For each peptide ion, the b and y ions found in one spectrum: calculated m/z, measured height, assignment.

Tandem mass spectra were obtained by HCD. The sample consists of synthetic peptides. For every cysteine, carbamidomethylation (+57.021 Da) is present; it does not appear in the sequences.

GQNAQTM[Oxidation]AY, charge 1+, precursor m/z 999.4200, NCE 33
186.087 [81] b2, 253.118 [8] y2, 300.130 [56] b3, 371.167 [100] b4
400.154 [34] y3, 499.226 [20] b5, 501.201 [52] y4, 600.274 [16] b6
629.260 [16] y5, 700.297 [5] y6, 747.309 [8] b7, 818.346 [11] b8

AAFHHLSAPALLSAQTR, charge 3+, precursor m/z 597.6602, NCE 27
175.119 [2] y1, 276.167 [3] y2, 281.651 [1] y5^2, 338.193 [5] y6^2
382.696 [4] b7^2, 404.225 [9] y3, 418.214 [10] b8^2, 427.209 [2] b4
466.741 [19] b9^2, 475.262 [23] y4, 478.780 [21] y9^2, 502.259 [71] b10^2
514.298 [2] y10^2, 558.801 [34] b11^2, 562.294 [100] y5, 615.343 [8] b12^2
658.859 [2] b13^2, 675.378 [56] y6, 677.352 [8] b6, 694.378 [1] b14^2
764.384 [5] b7, 788.462 [19] y7, 835.421 [24] b8, 859.500 [9] y8
956.552 [7] y9, 1003.511 [17] b10, 1116.595 [11] b11

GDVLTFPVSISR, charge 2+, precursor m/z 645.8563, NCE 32
173.056 [2] b2, 175.119 [2] y1, 262.151 [3] y2, 272.124 [36] b3
329.698 [6] y6^2, 375.235 [1] y3, 385.208 [5] b4, 403.232 [4] y7^2
462.267 [5] y4, 486.256 [6] b5, 561.336 [3] y5, 633.324 [2] b6
658.388 [100] y6, 805.457 [53] y7, 906.504 [70] y8, 916.477 [1] b9
1019.588 [15] y9

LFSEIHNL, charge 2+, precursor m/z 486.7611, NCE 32
132.102 [6] y1, 246.145 [11] y2, 261.160 [28] b2, 383.204 [96] y3
421.214 [4] b7^2, 496.288 [27] y4, 625.330 [10] y5, 712.362 [100] y6
841.420 [10] b7, 859.431 [34] y7

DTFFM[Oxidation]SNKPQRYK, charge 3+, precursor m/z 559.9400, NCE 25
217.082 [22] b2, 346.198 [2] y5^2, 364.150 [4] b3, 467.267 [2] y7^2
510.783 [16] y8^2, 584.301 [33] y9^2, 657.835 [84] y10^2, 691.389 [7] y5
731.369 [100] y11^2

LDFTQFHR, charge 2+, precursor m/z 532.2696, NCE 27
175.119 [17] y1, 229.118 [33] b2, 294.156 [3] y4^2, 312.178 [18] y2
344.680 [10] y5^2, 376.187 [9] b3, 418.214 [100] y6^2, 459.246 [30] y3
475.728 [46] y7^2, 477.234 [6] b4, 587.305 [38] y4, 605.293 [3] b5
688.353 [49] y5, 752.361 [2] b6, 835.421 [48] y6, 889.420 [5] b7
950.448 [26] y7

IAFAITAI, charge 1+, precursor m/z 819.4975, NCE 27
185.128 [6] b2, 203.139 [4] y2, 304.187 [8] y3, 332.197 [40] b3
403.234 [100] b4, 417.271 [6] y4, 516.318 [22] b5, 617.366 [14] b6
635.376 [2] y6, 688.403 [11] b7

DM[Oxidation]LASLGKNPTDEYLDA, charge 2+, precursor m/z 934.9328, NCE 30
205.082 [20] y2, 263.070 [100] b2, 318.166 [13] y3, 376.154 [81] b3
447.191 [38] b4, 481.229 [7] y4, 534.223 [16] b5, 630.300 [16] b12^2
647.307 [9] b6, 694.822 [25] b13^2, 704.328 [6] b7, 776.353 [7] b14^2
877.419 [9] y16^2, 890.409 [6] b16^2, 923.399 [15] y8, 946.466 [26] b9
1222.559 [19] y11, 1259.594 [9] b12, 1335.643 [8] y12, 1388.636 [19] b13
1422.675 [12] y13

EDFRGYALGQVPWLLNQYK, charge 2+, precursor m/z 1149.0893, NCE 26
310.176 [6] y2, 438.235 [6] y3, 548.246 [2] b4, 552.278 [13] y4
665.362 [10] y5, 768.331 [2] b6, 778.446 [6] y6, 816.912 [1] b14^2
839.368 [3] b7, 952.452 [9] b8, 994.505 [8] b17^2, 1027.055 [100] y17^2
1061.578 [39] y8, 1076.036 [6] b18^2, 1084.568 [4] y18^2, 1137.532 [6] b10
1160.646 [2] y9, 1236.601 [41] b11, 1288.705 [1] y10, 1345.726 [4] y11
1458.810 [1] y12, 1519.733 [3] b13, 1632.817 [4] b14

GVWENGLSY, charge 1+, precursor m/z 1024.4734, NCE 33
157.097 [13] b2, 182.081 [14] y1, 269.113 [58] y2, 343.176 [100] b3
382.197 [8] y3, 472.219 [62] b4, 553.262 [50] y5, 586.262 [18] b5
643.283 [62] b6, 756.367 [36] b7, 843.400 [16] b8, 868.384 [12] y7

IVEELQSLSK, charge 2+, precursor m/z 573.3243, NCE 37
147.113 [14] y1, 213.160 [53] b2, 234.145 [34] y2, 342.202 [9] b3
347.229 [17] y3, 434.261 [59] y4, 471.245 [6] b4, 562.320 [26] y5
675.404 [37] y6, 804.446 [35] y7, 933.489 [100] y8, 1032.557 [30] y9

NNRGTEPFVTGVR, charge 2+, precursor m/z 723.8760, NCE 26
175.119 [48] y1, 385.194 [31] b3, 508.251 [6] b9^2, 587.286 [11] b11^2
666.855 [12] y12^2, 672.306 [76] b6, 775.446 [100] y7, 904.489 [10] y8
916.427 [7] b8, 1015.496 [21] b9, 1062.558 [56] y10, 1173.565 [27] b11
1272.633 [26] b12

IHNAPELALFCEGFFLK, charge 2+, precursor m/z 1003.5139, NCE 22
251.150 [51] b2, 260.197 [5] y2, 365.193 [16] b3, 436.230 [100] b4
775.410 [18] b7, 785.902 [7] y13^2, 846.447 [8] b8, 873.919 [8] b15^2
900.428 [16] y7, 930.461 [25] b16^2, 946.972 [33] y16^2, 959.531 [8] b9
1047.497 [18] y8, 1106.599 [8] b10, 1160.581 [9] y9, 1231.618 [18] y10
1570.797 [89] y13, 1641.834 [17] y14, 1755.877 [22] y15